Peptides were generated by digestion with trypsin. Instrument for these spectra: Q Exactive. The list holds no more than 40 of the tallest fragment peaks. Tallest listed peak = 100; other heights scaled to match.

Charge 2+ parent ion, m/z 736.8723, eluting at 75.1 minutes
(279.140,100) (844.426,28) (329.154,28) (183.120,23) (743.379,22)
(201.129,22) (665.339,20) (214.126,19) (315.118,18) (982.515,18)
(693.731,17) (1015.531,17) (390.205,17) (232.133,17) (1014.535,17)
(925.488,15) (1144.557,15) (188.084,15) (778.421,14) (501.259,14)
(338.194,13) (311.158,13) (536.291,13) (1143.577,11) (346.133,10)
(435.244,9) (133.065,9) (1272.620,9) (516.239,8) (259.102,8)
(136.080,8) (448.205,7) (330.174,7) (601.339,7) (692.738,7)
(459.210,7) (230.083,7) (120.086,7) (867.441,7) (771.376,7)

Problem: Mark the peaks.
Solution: 338.19 y2 +YR, 501.26 y3 +Y, 743.38 y5 +EI, 844.43 y6 +T, 1014.54 y8 +GL, 1143.58 y9 +E, 1272.62 y10 +E, 201.13 b2 +IS, 330.17 b3 +E, 459.21 b4 +E, 516.24 b5 +G, 183.12 b2-H2O, 346.13 internal SEE, 136.08 imm Y, 1015.53 y8 iso1

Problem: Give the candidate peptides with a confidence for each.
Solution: ISEEGLTEIYYR, 0.99

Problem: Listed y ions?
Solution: y2, y3, y5, y6, y8, y9 and y10.

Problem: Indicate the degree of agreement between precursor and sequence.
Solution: The calculated value is m/z 736.8670, and the resulting error is +7.2 ppm.